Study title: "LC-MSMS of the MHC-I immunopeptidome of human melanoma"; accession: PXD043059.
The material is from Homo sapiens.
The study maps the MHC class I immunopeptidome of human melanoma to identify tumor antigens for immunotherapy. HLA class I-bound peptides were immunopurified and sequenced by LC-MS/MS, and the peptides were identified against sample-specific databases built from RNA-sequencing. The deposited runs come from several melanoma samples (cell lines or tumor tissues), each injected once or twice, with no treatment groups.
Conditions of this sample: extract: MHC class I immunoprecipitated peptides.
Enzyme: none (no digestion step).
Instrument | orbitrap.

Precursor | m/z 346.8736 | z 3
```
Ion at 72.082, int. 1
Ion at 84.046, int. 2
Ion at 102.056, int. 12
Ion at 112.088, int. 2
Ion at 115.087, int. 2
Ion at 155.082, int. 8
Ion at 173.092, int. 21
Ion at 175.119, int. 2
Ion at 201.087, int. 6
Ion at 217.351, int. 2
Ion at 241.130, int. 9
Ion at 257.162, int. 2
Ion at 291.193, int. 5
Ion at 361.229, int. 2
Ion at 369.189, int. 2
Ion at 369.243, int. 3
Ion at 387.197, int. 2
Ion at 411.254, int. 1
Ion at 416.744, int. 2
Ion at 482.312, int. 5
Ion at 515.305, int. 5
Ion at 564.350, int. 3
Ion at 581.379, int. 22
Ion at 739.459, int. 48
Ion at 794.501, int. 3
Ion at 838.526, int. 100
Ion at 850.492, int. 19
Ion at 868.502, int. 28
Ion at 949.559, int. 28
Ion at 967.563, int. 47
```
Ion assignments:
* 838.526 = y7
* 967.563 = y8
* 949.559 = y8-H2O
* 581.379 = y5
* 173.092 = a2
* 102.056 = Imm-E
* 201.087 = b2
* 291.193 = y5²⁺
* 564.350 = y5-NH3
* 369.243 = y6²⁺
* 369.189 = int ETR-H2O
* 387.197 = int ETR
* 84.046 = Imm-E-H2O
* 257.162 = y2-NH3
* 112.088 = Imm-R-NH3
* 72.082 = Imm-V
* 411.254 = y7-NH3²⁺
Best match: AETRPPIRV (99%)
Monoisotopic mass: 1037.5982 Da
Matched intensity: 66%
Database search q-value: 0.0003
Source protein: Ubiquilin-4 (UBQLN4, Q9NRR5)
Location: 7-15
Neutral mass: 1037.599 Da
Stretches of unproven order: P5-V9